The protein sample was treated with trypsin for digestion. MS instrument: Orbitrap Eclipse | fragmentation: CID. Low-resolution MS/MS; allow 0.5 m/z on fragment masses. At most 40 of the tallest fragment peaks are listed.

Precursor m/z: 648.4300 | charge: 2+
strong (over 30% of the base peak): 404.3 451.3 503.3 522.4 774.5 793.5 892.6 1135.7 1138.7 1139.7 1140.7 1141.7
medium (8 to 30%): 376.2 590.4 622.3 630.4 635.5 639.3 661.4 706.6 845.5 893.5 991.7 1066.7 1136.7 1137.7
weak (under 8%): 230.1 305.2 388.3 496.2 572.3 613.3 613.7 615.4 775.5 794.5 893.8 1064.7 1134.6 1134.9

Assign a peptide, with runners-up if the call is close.
[TMTpro]-VVSALAK[TMTpro], probability 99%

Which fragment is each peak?
892.6 [y6], 404.3 [b1], 793.5 [y5], 503.3 [b2], 522.4 [y2], 774.5 [b5], 451.3 [y1], 845.5 [b6], 635.5 [y3], 590.4 [b3], 639.3 [prec-H2O 2+], 706.6 [y4], 661.4 [b4], 376.2 [a1], 893.5 [y6 M+1], 794.5 [y5 M+1], 572.3 [b3-H2O], 388.3 [y5-H2O 2+]

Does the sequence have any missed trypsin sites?
None present.

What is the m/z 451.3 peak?
The signal at m/z 451.3 is annotated y1: the last residue (K), charge 1+.